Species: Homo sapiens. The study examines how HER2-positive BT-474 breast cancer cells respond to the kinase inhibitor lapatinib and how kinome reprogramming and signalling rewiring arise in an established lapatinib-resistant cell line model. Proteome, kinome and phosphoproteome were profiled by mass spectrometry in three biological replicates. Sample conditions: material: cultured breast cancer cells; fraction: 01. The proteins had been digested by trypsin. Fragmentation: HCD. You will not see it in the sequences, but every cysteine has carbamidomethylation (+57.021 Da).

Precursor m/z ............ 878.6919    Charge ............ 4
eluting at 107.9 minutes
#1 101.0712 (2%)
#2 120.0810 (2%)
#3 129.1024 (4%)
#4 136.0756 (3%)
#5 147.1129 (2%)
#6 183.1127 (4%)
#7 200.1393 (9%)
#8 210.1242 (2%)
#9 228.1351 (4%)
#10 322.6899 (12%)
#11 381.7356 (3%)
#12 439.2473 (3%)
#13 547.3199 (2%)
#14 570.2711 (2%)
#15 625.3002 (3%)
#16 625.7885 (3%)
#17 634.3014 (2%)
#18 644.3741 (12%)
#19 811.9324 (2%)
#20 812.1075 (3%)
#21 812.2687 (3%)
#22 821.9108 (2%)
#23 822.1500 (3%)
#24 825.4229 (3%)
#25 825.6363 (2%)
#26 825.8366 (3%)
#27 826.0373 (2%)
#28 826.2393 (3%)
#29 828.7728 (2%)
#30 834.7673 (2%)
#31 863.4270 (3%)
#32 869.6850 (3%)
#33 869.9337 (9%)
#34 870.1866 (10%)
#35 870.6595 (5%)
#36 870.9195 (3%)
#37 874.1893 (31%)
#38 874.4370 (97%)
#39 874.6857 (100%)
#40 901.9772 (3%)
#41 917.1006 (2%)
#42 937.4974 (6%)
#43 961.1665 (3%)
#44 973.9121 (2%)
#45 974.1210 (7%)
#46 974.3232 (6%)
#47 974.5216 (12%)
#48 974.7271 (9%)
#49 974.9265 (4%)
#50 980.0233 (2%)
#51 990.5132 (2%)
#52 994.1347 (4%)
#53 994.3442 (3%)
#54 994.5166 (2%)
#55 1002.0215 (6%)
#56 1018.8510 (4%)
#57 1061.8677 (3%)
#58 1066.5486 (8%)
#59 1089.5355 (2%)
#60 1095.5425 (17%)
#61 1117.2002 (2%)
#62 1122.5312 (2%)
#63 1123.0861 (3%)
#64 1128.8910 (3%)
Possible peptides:
* QVTESSHLEQQLEEANAVRQELDDAFRQIK	90%
Modified residues: none | Elemental formula: C148H239N45O54 | Precursor mass error: +1.3 ppm | Intensity explained: 69% | Bond coverage: 12 of 29
Assignments:
| m/z | ion |
|---|---|
| 147.11 | y(1) |
| 381.74 | y(6)++ |
| 439.25 | y(7)++ |
| 901.98 | y(15)++ |
| 937.50 | y(16)++ |
| 1002.02 | y(17)++ |
| 1066.55 | y(18)++ |
| 1123.09 | y(19)++ |
| 1018.85 | y(26)+++ |
| 1061.87 | y(27)+++ |
| 1095.54 | y(28)+++ |
| 821.91 | y(28)++++ |
| 228.14 | b(2) |
| 570.27 | b(10)++ |
| 634.30 | b(11)++ |
| 129.10 | y(1)-H2O |
| 974.52 | y(8)-H2O |
| 210.12 | b(2)-H2O |
| 625.30 | b(11)-H2O++ |
| 625.79 | b(11)-NH3++ |
| 101.07 | a(1) |
| 200.14 | a(2) |
| 874.19 | precursor-H2O++++ |
| 874.44 | precursor-NH3++++ |
| 120.08 | imm. F |
| 874.69 | precursor-NH3++++ iso1 |